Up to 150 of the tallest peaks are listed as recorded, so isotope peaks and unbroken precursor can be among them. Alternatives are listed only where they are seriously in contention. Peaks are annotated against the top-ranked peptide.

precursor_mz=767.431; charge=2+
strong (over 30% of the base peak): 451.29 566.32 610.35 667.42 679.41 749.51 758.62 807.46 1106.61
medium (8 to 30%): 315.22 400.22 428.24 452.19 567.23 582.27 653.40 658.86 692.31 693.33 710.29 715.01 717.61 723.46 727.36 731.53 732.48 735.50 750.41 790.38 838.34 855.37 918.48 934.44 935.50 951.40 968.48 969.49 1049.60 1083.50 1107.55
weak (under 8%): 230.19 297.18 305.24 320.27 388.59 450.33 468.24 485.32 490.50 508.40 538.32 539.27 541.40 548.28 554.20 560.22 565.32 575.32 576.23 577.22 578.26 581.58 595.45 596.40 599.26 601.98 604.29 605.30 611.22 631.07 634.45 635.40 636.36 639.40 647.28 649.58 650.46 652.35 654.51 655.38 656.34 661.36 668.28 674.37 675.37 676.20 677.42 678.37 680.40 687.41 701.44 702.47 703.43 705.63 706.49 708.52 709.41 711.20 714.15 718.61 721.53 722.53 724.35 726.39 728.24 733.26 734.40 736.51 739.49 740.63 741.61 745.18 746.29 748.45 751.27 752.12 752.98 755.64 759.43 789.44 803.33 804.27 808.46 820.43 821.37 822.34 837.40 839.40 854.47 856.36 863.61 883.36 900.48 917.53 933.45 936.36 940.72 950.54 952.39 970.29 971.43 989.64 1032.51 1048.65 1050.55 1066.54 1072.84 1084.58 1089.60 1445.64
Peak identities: y1 at 451.29 | y2 at 566.32 | y3 at 679.41 | y4 at 807.46 | y5 at 935.50 | y6 at 1049.60 | y7 at 1106.61 | y8^2 at 610.35 | y9^2 at 667.42 | b3 at 315.22 | b4 at 428.24 | b5 at 485.32 | b6 at 599.26 | b7 at 727.36 | b8 at 855.37 | b9 at 968.48 | b10 at 1083.50 | y2-18 at 548.28 | y3-18 at 661.36 | y4-18 at 789.44 | y4-17 at 790.38 | y5-18 at 917.53 | y5-17 at 918.48 | y6-17 at 1032.51 | y7-17 at 1089.60 | b3-18 at 297.18 | b6-17 at 582.27 | b7-17 at 710.29 | b8-18 at 837.40 | b8-17 at 838.34 | b9-18 at 950.54 | b9-17 at 951.40 | b10-17 at 1066.54 | a4 at 400.22 | precursor-18^2 at 758.62 | y1 M+1 at 452.19 | y2 M+1 at 567.23 | y3 M+1 at 680.40 | b7-17 M+1 at 711.20 | b7 M+1 at 728.24 | y4 M+1 at 808.46 | b8-17 M+1 at 839.40 | b8 M+1 at 856.36 | y5 M+1 at 936.36 | b9-17 M+1 at 952.39 | b9 M+1 at 969.49 | y6 M+1 at 1050.55 | b10 M+1 at 1084.58 | y7 M+1 at 1107.55
Peptide candidates:
1. VTNIGNQQIDK(+304.21) 99%
Modified residues: a TMTpro tag on K11
Backbone bonds with an ion: 9 of 10
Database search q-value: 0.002
Species: Homo sapiens
Stretches of unproven order: V1-T2

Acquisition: Material from Homo sapiens was analysed. The study asks which host proteins associate with Zika virus subgenomic flaviviral RNA (sfRNA) during infection. HEK293 cells expressing a BoxB-tagged sfRNA or a control RNA motif together with the BASU biotin ligase were infected with Zika virus or mock-infected, and biotinylated proteins were captured on streptavidin and quantified by isobaric-labelled LC-MS/MS. The sample: strain: HEK293; material: streptavidin pulldown of cell lysate; extract: biotinylated proteins (BASU proximity labelling, streptavidin enrichment); mixed conditions: ZIKV sfRNA-BoxB or control RNA motif, Zika virus or mock infection. The enzyme used for digestion was trypsin. Fragmentation by CID; spectra measured on Q Exactive HF. Expect fragment mass errors of up to 0.5 m/z.